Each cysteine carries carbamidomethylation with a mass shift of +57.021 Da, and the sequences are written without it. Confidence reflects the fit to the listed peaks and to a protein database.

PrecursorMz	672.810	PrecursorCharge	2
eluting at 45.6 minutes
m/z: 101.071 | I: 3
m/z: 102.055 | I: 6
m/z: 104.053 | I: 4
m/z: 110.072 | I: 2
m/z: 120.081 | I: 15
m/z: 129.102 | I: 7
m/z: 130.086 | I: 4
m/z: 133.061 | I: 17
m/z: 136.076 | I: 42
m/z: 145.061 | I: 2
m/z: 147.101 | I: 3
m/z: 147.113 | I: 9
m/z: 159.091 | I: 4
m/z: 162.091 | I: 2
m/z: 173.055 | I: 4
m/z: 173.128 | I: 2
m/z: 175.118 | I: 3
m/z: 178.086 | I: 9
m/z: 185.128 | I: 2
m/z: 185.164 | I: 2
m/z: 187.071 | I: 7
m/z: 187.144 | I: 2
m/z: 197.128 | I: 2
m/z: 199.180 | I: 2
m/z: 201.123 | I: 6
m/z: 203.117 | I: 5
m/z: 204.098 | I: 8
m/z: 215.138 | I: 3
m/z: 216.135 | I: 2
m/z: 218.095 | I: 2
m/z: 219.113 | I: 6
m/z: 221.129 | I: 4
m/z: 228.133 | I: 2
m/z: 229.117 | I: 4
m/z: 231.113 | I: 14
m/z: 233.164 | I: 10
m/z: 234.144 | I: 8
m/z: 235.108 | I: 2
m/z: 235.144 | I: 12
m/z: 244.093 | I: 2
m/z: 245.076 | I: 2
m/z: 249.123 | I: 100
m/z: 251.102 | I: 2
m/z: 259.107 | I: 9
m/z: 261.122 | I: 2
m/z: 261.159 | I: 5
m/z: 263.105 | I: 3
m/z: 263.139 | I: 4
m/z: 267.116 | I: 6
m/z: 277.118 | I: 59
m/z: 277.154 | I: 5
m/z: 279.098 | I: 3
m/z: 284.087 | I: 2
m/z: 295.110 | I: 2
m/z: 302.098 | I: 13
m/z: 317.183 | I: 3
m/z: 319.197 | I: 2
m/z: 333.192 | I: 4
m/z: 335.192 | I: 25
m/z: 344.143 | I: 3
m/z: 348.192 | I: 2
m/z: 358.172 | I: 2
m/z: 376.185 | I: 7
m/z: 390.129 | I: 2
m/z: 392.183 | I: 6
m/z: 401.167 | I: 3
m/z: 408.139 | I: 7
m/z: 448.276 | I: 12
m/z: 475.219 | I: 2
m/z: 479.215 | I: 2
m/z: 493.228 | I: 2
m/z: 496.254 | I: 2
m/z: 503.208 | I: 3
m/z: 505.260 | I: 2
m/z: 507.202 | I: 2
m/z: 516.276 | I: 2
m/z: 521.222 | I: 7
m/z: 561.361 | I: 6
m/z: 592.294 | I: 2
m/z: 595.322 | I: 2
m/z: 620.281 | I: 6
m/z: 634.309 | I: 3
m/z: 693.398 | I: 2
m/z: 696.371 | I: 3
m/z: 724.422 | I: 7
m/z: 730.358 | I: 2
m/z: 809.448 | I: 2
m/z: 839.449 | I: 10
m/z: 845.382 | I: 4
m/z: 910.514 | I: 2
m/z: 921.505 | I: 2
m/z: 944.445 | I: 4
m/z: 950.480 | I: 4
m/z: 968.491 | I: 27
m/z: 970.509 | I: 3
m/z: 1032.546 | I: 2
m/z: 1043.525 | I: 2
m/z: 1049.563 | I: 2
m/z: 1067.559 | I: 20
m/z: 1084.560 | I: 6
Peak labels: y1 147.113; y2 333.192; y3 496.254; y5 730.358; y6 845.382; y7 944.445; y8 1043.525; b2 173.055; b3 302.098; b4 401.167; y1-H2O 129.102; y1-NH3 130.086; b3-H2O 284.087; a2 145.061; Imm-E 102.055; Imm-F 120.081; Imm-Y 136.076; Imm-W 159.091
Putative peptide: DGEVVDFSYWK - confident, 99%
Chemical formula: C63H85N13O20
Matched intensity: 19%
Precursor neutral mass: 1343.605 Da
Order not fixed by the main ion series: D1-G2, F7-S8
Likely co-fragmented peptide: DYVEDYLITSK [z=2] - y2 234.144; b2 279.098; y3 335.192; y4 448.276; y5 561.361; y6 724.422; y7 839.449; y8 968.491; y9 1067.559

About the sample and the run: Material from Arabidopsis thaliana was analysed. Digestion enzyme: trypsin. The instrument in this experiment was LTQ; ions were fragmented by HCD.